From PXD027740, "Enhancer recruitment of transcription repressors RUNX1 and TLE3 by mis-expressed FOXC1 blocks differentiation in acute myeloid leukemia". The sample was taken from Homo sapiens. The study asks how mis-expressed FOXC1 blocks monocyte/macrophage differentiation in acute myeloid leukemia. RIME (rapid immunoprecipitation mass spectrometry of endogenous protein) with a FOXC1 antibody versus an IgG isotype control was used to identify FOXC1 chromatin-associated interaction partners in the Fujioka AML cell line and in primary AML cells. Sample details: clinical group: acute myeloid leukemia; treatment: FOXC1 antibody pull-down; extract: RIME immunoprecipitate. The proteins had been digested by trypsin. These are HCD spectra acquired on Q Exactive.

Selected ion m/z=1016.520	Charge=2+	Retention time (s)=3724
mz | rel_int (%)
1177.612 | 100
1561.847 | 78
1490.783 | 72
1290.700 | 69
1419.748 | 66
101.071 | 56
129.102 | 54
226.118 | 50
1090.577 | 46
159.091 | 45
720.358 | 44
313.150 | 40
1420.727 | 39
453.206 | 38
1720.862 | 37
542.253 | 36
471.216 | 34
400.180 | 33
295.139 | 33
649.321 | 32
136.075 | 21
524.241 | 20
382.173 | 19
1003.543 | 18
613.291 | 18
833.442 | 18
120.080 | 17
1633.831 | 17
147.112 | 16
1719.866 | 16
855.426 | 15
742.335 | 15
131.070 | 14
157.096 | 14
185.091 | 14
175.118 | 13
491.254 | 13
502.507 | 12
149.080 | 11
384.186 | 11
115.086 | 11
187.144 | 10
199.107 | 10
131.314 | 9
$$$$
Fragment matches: 175.118 is y_1 +R | 491.254 is y_5 | 649.321 is y_7 +SA | 720.358 is y_8 +A | 833.442 is y_9 +L | 1003.543 is y_11 +GL | 1090.577 is y_12 +S | 1177.612 is y_13 +S | 1290.700 is y_14 +L | 1419.748 is y_15 +E | 1490.783 is y_16 +A | 1719.866 is y_19 +SAA | 185.091 is b_2 +SP | 313.150 is b_3 +Q | 400.180 is b_4 +S | 471.216 is b_5 +A | 542.253 is b_6 +A | 613.291 is b_7 +A | 742.335 is b_8 +E | 855.426 is b_9 +L | 295.139 is b_3-H2O | 382.173 is b_4-H2O | 453.206 is b_5-H2O | 524.241 is b_6-H2O | 157.096 is a_2 | 226.118 is internal-PQ | 384.186 is internal-PQSA | 101.071 is imm Q
Best hit: SPQSAAAELSSGLLASAAASSR [99%]
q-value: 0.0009; Protein's organism: Homo sapiens; Precursor neutral mass: 2031.025 Da